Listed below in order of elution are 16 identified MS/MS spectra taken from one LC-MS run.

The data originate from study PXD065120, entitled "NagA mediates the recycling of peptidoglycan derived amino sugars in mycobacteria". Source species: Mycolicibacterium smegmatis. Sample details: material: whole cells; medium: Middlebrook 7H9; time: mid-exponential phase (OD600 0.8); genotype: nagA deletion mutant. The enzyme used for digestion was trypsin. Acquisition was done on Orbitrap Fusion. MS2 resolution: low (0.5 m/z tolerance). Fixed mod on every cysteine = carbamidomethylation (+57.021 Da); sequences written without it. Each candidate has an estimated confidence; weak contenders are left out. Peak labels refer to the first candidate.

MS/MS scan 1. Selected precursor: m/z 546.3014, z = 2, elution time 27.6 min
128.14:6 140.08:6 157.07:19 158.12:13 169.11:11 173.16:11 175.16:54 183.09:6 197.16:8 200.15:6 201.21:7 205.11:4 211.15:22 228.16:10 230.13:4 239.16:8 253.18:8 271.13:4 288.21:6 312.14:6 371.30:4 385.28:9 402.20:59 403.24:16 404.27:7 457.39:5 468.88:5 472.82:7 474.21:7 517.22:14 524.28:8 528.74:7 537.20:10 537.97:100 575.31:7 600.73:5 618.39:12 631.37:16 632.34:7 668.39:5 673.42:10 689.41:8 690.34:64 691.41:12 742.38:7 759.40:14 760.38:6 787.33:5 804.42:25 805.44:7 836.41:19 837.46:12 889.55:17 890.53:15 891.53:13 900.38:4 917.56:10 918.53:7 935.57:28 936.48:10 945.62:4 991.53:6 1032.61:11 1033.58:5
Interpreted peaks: 690.34 b6 | 402.20 y3 | 175.16 y1 | 935.57 y8 | 804.42 b7 | 836.41 y7 | 157.07 y1-H2O | 403.24 b3 | 517.22 y4 | 837.46 y7 M+1 | 618.39 y5 | 691.41 b6 M+1 | 936.48 y8 M+1 | 673.42 b6-NH3 | 228.16 a2 | 917.56 b8 | 537.20 precursor-H2O++ | 385.28 b3-H2O | 239.16 b2-NH3 | 689.41 y6 | 474.21 b4 | 805.44 b7 M+1 | 575.31 b5 | 288.21 y2 | 457.39 b4-NH3 | 787.33 b7-NH3 | 271.13 y2-NH3 | 900.38 b8-NH3
First choice: RVFATDNLR
How sure: almost certain, 99%
Matched intensity: 54%; Order not fixed by the main ion series: none

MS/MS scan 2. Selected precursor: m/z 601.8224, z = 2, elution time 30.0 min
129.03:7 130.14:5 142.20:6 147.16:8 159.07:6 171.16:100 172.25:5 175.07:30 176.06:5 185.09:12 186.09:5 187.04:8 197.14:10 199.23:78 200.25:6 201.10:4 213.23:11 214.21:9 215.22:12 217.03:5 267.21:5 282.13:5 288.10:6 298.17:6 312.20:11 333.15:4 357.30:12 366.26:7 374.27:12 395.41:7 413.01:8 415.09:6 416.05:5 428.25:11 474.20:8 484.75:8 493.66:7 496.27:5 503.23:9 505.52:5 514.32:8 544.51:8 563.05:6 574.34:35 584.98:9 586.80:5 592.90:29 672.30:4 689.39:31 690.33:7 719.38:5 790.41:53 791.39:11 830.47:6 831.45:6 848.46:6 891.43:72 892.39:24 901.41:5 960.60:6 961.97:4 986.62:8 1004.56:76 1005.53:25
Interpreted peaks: 171.16 a2 | 199.23 b2 | 1004.56 y9 | 891.43 y8 | 790.41 y7 | 574.34 y5 | 689.39 y6 | 175.07 y1 | 592.90 precursor-H2O++ | 1005.53 y9 M+1 | 892.39 y8 M+1 | 374.27 y3 | 357.30 y3-NH3 | 312.20 b3 | 791.39 y7 M+1 | 503.23 y4 | 986.62 y9-H2O | 514.32 b5 | 690.33 y6 M+1 | 395.41 b4-H2O | 496.27 b5-H2O | 672.30 y6-NH3
First choice: VVLTTDAEQAR
How sure: almost certain, 99%
Matched intensity: 70%; Order not fixed by the main ion series: Q9-A10

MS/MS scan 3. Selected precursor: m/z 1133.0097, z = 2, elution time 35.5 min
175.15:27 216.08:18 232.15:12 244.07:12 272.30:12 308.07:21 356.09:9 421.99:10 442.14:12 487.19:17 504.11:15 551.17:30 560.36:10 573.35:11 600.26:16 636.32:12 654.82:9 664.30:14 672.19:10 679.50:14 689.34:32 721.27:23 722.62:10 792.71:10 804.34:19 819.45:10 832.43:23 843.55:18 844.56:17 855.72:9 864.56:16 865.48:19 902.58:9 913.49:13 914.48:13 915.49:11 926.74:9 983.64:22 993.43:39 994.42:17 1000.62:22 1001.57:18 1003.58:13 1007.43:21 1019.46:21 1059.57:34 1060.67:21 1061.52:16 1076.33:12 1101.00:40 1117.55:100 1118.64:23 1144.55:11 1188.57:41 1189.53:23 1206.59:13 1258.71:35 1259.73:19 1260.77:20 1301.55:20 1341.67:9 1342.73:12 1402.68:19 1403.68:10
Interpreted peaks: 1117.55 y9 | 1188.57 y10 | 689.34 y5 | 551.17 b5 | 1118.64 y9 M+1 | 1189.53 y10 M+1 | 308.07 b2 | 1301.55 y11 | 804.34 y6 | 1402.68 y12 | 664.30 b6 | 636.32 a6 | 1403.68 y12 M+1 | 560.36 y4 | 421.99 b4
First choice: CM[+15.9949]GGEIQATLAPTDDEERQK
How sure: almost certain, 99%
Matched intensity: 32%; Order not fixed by the main ion series: C1-M2, Q7-A8, P12-D14, E17-K20

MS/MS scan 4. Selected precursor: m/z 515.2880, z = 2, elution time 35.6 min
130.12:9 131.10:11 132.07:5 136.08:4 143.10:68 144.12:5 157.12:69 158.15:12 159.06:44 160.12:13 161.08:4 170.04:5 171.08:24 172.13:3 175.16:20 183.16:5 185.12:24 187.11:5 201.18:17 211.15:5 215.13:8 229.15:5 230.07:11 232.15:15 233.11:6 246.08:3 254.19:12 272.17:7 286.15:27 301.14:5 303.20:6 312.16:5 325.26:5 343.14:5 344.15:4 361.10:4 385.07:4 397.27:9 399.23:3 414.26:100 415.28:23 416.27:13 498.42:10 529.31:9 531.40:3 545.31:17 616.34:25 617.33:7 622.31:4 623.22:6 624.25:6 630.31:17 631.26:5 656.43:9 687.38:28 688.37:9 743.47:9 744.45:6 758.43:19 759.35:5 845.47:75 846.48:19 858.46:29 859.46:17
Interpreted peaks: 414.26 b5 | 845.47 y9 | 157.12 a2 or y1-H2O | 687.38 y7 | 286.15 y3-NH3 | 616.34 y6 | 185.12 b2 | 415.28 b5 M+1 | 175.16 y1 | 758.43 y8 | 846.48 y9 M+1 | 545.31 y5 | 416.27 y4 | 254.19 b3-H2O | 688.37 y7 M+1 | 272.17 b3 | 617.33 y6 M+1 | 303.20 y3 | 325.26 b4-H2O | 229.15 y2-NH3 | 343.14 b4 | 759.35 y8 M+1 | 399.23 y4-NH3 | 246.08 y2
First choice: AISAAAELGAR
How sure: almost certain, 99%
Matched intensity: 54%; Order not fixed by the main ion series: A1-I2

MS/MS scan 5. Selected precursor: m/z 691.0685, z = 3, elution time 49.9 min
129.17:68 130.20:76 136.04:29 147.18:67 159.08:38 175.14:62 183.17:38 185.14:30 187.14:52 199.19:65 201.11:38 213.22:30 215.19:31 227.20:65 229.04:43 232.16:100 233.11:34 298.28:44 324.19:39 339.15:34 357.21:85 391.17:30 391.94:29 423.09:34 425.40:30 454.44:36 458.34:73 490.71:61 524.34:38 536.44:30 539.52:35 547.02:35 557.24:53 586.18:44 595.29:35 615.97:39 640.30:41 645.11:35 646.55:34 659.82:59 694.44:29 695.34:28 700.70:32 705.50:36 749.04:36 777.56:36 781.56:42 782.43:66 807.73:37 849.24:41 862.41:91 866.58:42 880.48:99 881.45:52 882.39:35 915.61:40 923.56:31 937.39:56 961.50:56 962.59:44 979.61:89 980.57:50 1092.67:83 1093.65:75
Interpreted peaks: 880.48 b9 or y8 | 357.21 y3 | 1092.67 y10 or b11 | 458.34 y4 | 129.17 y1-H2O | 147.18 y1 | 227.20 b2 | 199.19 a2 | 557.24 y5 | 298.28 b3 | 781.56 y7 | 807.73 b16++ | 547.02 y10++ or b11++ | 391.17 y7++ | 536.44 a5 | 694.44 y6
First choice: IIAEHGASTVLVVSHVTPIK
How sure: almost certain, 99%
Matched intensity: 30%; Order not fixed by the main ion series: E4-V13, P18-I19

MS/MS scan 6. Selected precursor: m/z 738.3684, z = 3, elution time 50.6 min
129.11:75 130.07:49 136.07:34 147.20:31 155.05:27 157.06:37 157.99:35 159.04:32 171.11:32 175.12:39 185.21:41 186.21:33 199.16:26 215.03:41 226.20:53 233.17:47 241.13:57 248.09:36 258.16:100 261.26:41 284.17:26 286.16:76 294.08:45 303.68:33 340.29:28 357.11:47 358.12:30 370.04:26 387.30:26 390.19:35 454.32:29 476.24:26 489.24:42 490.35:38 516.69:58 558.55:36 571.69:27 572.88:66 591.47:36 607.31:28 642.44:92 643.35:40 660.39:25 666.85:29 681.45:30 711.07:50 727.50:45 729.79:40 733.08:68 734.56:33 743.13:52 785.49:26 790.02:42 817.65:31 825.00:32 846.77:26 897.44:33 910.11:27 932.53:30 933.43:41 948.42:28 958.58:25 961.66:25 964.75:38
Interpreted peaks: 258.16 a2 | 286.16 b2 | 129.11 y1-H2O | 572.88 y10++ | 743.13 y13++ | 357.11 b3 | 294.08 y2 | 964.75 y18++ | 147.20 y1 | 607.31 y5 | 660.39 b12++
First choice: WVALSGDPKDIHATDEAIM[+15.9949]K
How sure: highly likely, 90%
Matched intensity: 23%; Order not fixed by the main ion series: W1-V2, L4-D7, P8-D10, I11-H12, A13-D15, E16-I18

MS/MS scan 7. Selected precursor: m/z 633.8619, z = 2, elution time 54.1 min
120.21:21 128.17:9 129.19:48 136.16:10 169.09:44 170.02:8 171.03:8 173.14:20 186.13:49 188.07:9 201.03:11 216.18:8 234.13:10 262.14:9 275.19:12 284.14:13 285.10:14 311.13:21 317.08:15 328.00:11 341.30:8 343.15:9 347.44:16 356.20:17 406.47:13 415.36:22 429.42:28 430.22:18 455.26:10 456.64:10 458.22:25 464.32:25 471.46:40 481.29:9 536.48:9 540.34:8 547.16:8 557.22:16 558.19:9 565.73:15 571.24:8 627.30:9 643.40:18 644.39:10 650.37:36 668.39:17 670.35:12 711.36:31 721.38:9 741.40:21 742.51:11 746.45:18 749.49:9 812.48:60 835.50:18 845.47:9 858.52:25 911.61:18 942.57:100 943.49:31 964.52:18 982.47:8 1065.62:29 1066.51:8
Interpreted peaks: 812.48 y8 | 741.40 y7 | 911.61 y9 | 356.20 b4 | 557.22 y5 | 285.10 b3 | 670.35 y6 | 742.51 y7 M+1 | 455.26 b5 | 343.15 y3 | 982.47 y10 | 171.03 b2
First choice: VANAVAALDVAPR
How sure: almost certain, 99%
Matched intensity: 17%; Order not fixed by the main ion series: V1-A2, D9-V10, A11-R13

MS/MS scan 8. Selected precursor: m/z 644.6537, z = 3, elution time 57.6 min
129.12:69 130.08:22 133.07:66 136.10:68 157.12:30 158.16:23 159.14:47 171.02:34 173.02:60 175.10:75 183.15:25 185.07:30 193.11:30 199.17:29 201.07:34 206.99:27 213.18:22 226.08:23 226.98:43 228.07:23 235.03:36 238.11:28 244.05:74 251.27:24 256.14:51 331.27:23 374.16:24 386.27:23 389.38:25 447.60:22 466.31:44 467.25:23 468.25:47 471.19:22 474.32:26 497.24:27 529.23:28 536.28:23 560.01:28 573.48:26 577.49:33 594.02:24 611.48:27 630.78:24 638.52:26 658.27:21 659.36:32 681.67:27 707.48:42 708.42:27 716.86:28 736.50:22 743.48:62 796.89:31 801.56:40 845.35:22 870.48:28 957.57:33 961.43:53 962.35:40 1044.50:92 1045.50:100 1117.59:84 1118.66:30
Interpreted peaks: 1117.59 y10 | 175.10 y1 | 743.48 y14++ | 961.43 y8 | 256.14 y2-H2O | 468.25 y4 | 801.56 b15++ | 962.35 y8 M+1 | 201.07 b2 | 659.36 y12++ | 1118.66 y10 M+1 | 157.12 y1-H2O | 870.48 b17-H2O++ | 529.23 y15+++ | 183.15 b2-H2O | 331.27 y3
First choice: ISM[+15.9949]VPASIGVCGFEHGVR
How sure: almost certain, 99%
Matched intensity: 29%; Order not fixed by the main ion series: I1-S2, P5-A6, S7-I8, G9-V10, C11-E14, G16-V17

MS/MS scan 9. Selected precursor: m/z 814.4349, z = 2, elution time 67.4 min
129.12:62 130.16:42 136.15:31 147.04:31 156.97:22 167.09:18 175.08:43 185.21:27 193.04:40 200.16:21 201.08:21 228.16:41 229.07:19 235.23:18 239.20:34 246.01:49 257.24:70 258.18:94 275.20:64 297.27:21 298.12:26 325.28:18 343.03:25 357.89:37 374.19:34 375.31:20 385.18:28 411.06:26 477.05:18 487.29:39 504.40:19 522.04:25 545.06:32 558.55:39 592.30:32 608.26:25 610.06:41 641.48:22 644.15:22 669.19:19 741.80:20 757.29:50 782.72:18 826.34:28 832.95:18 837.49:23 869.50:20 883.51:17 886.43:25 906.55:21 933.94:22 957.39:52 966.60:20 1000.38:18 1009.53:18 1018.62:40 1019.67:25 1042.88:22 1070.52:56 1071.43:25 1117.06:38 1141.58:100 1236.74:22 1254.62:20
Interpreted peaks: 1141.58 b10 | 275.20 y2 | 129.12 y1-H2O | 1070.52 b9 | 957.39 b8 | 757.29 b6 | 246.01 b2 | 1018.62 y9 | 487.29 y4 | 374.19 y3 | 592.30 b5-H2O | 147.04 y1 | 1019.67 y9 M+1 | 1071.43 b9 M+1 | 886.43 b7 | 1254.62 b11
First choice: MNLNHFEAIALVQK
How sure: almost certain, 99%
Matched intensity: 35%; Order not fixed by the main ion series: M1-N2, L3-H5

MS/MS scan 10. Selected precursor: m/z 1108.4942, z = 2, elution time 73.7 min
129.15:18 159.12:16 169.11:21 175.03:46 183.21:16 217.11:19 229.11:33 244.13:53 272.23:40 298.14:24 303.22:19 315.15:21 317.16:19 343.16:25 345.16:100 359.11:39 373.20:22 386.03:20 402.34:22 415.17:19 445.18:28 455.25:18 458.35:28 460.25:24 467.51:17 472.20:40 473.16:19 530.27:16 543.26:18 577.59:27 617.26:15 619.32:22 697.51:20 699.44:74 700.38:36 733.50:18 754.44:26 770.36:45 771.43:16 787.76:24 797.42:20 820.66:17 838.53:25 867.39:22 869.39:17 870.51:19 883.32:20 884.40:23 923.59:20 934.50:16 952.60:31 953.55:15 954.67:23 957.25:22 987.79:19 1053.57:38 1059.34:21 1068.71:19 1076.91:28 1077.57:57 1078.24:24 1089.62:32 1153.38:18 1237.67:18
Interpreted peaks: 244.13 b3 | 175.03 y1 | 472.20 b5 | 272.23 y2 | 359.11 y3 | 458.35 y4 | 343.16 b4 | 619.32 b6 | 315.15 a4 | 883.32 y7
First choice: GGEVEFVSADQVDYM[+15.9949]DVSPR
How sure: highly likely, 90%
Matched intensity: 20%; Order not fixed by the main ion series: G1-E3, V7-D13, Y14-D16

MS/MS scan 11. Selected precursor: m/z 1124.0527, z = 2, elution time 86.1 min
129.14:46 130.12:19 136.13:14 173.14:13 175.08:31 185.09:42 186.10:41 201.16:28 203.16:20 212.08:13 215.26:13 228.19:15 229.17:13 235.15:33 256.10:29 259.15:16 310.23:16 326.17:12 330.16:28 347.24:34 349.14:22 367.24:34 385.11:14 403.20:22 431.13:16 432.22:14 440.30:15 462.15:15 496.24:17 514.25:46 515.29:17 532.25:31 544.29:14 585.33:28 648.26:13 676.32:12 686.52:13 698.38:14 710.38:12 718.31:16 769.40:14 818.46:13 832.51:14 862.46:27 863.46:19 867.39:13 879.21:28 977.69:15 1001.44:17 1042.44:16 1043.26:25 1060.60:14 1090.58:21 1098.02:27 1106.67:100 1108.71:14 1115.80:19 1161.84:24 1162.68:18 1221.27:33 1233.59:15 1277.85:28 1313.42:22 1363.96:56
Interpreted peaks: 514.25 y4 | 367.24 y3 | 235.15 b2 | 585.33 y5 | 330.16 b3-H2O | 349.14 y3-H2O | 496.24 y4-H2O | 515.29 y4 M+1 | 310.23 y2 | 1233.59 y12 | 462.15 b4 | 769.40 y7 | 698.38 y6 | 867.39 b8
First choice: YAINNSFGFGGHNVALAFGKY
How sure: almost certain, 99%
Matched intensity: 22%; Order not fixed by the main ion series: Y1-A2, I3-N4, N5-G8, G10-V14, K20-Y21

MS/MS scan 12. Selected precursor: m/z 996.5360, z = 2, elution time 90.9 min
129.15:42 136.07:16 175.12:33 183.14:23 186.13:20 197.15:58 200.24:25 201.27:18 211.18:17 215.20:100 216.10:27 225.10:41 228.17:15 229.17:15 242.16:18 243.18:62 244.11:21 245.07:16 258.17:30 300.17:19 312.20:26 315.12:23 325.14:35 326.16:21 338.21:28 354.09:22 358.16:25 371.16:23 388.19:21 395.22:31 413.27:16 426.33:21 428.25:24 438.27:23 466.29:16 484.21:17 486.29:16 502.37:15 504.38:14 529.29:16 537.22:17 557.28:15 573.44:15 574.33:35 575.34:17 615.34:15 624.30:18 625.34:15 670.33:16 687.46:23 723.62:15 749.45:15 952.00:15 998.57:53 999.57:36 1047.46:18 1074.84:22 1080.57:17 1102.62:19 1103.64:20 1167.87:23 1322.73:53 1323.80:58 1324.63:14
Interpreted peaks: 215.20 a2 | 243.18 b2 | 1322.73 y12 | 998.57 y9 | 129.15 y1-H2O | 225.10 b2-H2O | 999.57 y9 M+1 | 574.33 y5 | 395.22 b4-H2O | 258.17 y2-H2O | 338.21 b3-H2O | 687.46 y6 | 575.34 y5 M+1 | 484.21 b5 | 486.29 y4-NH3 | 670.33 b7 | 413.27 b4 | 466.29 b5-H2O | 557.28 y5-NH3 or y10++ | 749.45 b8-H2O
First choice: EILGAGEPLNPDVIAQVEK
How sure: highly likely, 90%
Matched intensity: 41%; Order not fixed by the main ion series: E1-I2, L3-G4, G6-E7, P8-N10, P11-V13, A15-K19

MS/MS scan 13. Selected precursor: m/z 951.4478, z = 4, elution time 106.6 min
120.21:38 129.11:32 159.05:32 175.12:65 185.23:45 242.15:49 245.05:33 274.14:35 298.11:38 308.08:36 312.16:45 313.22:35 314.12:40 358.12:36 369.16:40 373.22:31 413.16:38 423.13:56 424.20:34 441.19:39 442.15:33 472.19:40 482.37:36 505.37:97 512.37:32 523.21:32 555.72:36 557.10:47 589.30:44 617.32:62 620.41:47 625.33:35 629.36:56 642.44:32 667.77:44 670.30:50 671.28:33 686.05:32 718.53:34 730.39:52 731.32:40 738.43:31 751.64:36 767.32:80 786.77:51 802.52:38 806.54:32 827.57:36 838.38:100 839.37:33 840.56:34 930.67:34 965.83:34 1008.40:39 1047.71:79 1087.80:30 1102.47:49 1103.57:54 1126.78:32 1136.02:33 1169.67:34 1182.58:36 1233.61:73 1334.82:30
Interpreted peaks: 838.38 y8 | 505.37 y5 | 767.32 y7 | 175.12 y1 | 423.13 b3 | 1103.57 y21++ | 620.41 y6 | 1008.40 y10 | 120.21 immonium F | 308.08 b2 | 274.14 y2 | 839.37 y8 M+1
First choice: FCDLPGVVQHFSIPASAFDESVFEDGLAFDGSSVR
How sure: highly likely, 90%
Matched intensity: 25%; Order not fixed by the main ion series: F1-C2, L4-P14, A15-D25, G26-L27, G31-S33

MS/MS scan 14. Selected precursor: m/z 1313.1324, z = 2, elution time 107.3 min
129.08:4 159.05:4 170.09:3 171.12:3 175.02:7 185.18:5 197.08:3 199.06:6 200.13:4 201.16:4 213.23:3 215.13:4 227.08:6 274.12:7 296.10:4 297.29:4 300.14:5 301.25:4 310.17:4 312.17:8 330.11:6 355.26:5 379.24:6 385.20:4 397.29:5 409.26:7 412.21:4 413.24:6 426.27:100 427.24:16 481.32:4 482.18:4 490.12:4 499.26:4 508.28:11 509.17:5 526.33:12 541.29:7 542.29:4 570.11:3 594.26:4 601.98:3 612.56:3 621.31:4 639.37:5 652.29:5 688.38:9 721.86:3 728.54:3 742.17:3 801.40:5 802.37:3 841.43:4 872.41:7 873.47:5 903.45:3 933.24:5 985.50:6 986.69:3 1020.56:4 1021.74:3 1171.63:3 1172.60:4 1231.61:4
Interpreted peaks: 426.27 y4 | 427.24 y4 M+1 | 526.33 b5-H2O | 688.38 y6 | 872.41 y8 | 541.29 y5 | 409.26 y4-NH3 | 175.02 y1 | 330.11 b3 | 985.50 y9 | 199.06 b2-H2O | 801.40 y7 | 639.37 b6-H2O | 873.47 y8 M+1 | 986.69 y9 M+1 | 1171.63 y11 | 802.37 y7 M+1
First choice: ESLLTLM[+15.9949]GPSDM[+15.9949]FGELAIFDPGPR
How sure: highly likely, 90%
Matched intensity: 50%; Order not fixed by the main ion series: E1-L3, L4-F13, G14-E15, P21-P23

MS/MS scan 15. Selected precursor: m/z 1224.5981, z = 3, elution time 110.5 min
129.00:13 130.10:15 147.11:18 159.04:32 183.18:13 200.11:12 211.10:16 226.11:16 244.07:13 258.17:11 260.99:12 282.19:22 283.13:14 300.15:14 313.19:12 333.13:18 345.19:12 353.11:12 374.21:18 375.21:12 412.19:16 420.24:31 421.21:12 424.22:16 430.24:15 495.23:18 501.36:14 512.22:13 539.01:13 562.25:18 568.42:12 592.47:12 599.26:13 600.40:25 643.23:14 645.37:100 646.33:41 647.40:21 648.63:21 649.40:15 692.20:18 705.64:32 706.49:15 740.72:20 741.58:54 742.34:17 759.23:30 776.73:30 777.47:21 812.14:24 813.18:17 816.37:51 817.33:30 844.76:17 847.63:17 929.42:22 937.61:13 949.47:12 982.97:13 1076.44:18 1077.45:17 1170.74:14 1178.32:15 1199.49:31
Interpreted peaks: 645.37 y5 | 816.37 y7 | 646.33 y5 M+1 | 159.04 immonium W | 705.64 b13++ | 420.24 y3 | 1199.49 b11 | 759.23 y6 | 776.73 b15++ | 817.33 y7 M+1 | 600.40 b11++ | 812.14 b16++ | 929.42 y8 | 740.72 b14++ | 1076.44 y9 | 374.21 b3 | 333.13 y2 | 147.11 y1 | 847.63 b17++ | 130.10 y1-NH3 | 421.21 y3 M+1 | 260.99 b2
First choice: M[+15.9949]LIGSHVDNTDPLAAAAADGADVVQFFLGNPQSWK
How sure: almost certain, 99%
Matched intensity: 49%; Order not fixed by the main ion series: M1-L2, G4-D11, P12-L13, A18-F26, P31-Q32

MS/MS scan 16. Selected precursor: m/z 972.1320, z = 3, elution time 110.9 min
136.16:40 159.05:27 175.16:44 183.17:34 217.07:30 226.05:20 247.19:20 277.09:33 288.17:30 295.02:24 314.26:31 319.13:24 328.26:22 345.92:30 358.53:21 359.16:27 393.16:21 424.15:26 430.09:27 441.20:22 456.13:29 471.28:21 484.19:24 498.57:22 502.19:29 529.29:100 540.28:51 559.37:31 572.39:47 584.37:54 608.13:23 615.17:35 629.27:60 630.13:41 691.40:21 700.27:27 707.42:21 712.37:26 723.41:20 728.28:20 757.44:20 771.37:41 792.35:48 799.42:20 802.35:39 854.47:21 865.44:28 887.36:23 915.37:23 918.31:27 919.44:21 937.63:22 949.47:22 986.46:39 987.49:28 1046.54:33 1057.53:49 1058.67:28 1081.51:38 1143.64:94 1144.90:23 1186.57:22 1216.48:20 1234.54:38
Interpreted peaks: 529.29 y9++ | 540.28 y4 | 1057.53 y9 | 175.16 y1 | 136.16 immonium Y | 802.35 y6 | 986.46 y8 | 865.44 y15++ | 1058.67 y9 M+1 | 987.49 y8 M+1 | 424.15 y3-NH3 | 915.37 y7 | 441.20 y3 | 328.26 y5++ or b3 | 723.41 b6
First choice: TEPFTM[+15.9949]DAIYTEITDLAAIFDVHER
How sure: highly likely, 90%
Matched intensity: 28%; Order not fixed by the main ion series: T1-M6, D7-Y10, T11-L16, F20-D21, H23-E24